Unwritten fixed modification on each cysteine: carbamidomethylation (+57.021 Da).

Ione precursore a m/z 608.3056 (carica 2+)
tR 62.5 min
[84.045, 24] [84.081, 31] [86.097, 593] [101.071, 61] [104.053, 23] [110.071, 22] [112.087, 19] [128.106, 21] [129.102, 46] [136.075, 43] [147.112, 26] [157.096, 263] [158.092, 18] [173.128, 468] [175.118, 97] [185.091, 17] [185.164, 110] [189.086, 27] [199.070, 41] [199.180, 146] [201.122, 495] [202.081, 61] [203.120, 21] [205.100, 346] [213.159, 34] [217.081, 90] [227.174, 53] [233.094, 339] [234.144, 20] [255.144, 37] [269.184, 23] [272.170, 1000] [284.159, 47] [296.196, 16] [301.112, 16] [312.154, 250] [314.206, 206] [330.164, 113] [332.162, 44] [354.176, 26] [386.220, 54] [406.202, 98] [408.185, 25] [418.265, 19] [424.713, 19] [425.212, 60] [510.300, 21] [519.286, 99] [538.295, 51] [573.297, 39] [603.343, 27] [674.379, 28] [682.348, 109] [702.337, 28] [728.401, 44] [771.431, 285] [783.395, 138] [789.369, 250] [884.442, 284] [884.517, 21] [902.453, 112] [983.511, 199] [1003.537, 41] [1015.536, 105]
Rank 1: TMVTTYLGSSR 99%
PTMs: none | Monoisotopic mass: 1214.5965 Da | Matched intensity: 33% | Cleavages seen: 7 of 10 | Protein: Protein S100-A16-like (si:ch211-105c13.3, A0A671XBP9) | Protein positions: 7-17 | Species: Sparus aurata | Measured neutral mass: 1214.597 Da
Peak annotations: 86.10 [L/I immonium], 104.05 [M immonium], 112.09 [R-NH3 immonium], 136.08 [Y immonium], 158.09 [y(1)-NH3+], 175.12 [y(1)+], 205.10 [a(2)+], 233.09 [b(2)+], 332.16 [b(3)+], 406.20 [y(4)+], 519.29 [y(5)+], 682.35 [y(6)+], 783.40 [y(7)+], 884.44 [y(8)+], 983.51 [y(9)+]
Probably mixed in: DTIIPAGQAISK [z=2] - 147.11 [y(1)+], 217.08 [b(2)+], 234.14 [y(2)+], 330.16 [b(3)+], 418.27 [y(4)+], 603.34 [y(6)+], 674.38 [y(7)+], 771.43 [y(8)+], 884.52 [y(9)+]

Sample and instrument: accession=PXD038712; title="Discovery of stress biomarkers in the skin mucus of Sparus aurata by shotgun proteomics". In terms of species, the sample is from Sparus aurata. Sample conditions: material: skin mucus; treatment: hypoxia. The protease used was trypsin. Spectrometer: Q Exactive.